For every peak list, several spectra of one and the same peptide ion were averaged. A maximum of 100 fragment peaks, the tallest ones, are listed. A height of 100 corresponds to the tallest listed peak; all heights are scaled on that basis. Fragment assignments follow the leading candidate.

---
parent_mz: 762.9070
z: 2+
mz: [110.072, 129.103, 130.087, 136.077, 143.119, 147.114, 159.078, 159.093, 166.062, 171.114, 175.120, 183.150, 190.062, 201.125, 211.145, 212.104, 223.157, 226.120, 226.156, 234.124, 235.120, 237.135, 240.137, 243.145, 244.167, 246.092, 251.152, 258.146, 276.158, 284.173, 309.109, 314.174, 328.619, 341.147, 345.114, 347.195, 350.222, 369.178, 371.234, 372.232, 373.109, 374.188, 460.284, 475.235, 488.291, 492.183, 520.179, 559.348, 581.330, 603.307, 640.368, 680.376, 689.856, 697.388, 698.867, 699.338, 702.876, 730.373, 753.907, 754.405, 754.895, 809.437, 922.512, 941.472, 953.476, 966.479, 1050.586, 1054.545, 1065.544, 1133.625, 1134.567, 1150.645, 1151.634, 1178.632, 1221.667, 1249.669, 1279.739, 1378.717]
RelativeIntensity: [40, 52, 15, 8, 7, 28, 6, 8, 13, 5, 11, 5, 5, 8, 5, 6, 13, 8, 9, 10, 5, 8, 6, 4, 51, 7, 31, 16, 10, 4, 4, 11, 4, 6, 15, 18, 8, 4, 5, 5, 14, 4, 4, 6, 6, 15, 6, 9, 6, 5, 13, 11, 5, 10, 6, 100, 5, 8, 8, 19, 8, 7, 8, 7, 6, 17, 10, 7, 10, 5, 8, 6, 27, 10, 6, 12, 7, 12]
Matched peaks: y1-H2O 129.103; y1-NH3 130.087; y1 147.114; internal-NK 243.145; b2 246.092; y2-H2O 258.146; y2 276.158; internal-IAE 314.174; y3 347.195; b3 374.188; y4 460.284; b4 475.235; y5 559.348; y11²⁺ 640.368; b12²⁺ 689.856; y12²⁺ 697.388; parent-H2O²⁺ 753.907; parent-NH3²⁺ 754.405; parent-NH3²⁺ iso1 754.895; y7 809.437; b8 966.479; y9 1050.586; b9 1065.544; y10-H2O 1133.625; a10 1150.645; y10 1151.634; b10 1178.632; a11 1221.667; b11 1249.669; y11 1279.739; b12 1378.717
Top hit: MNKTQLIDVIAEK, carrying a sodium ion in place of a proton (+21.982 Da) at an undetermined site
Match probability: 99%
Protein match: DNA-binding protein HU-alpha (hupA, P0ACF0) | Residues: 1-13

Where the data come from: The analysed material came from Escherichia coli. The spectra were recorded with HCD fragmentation.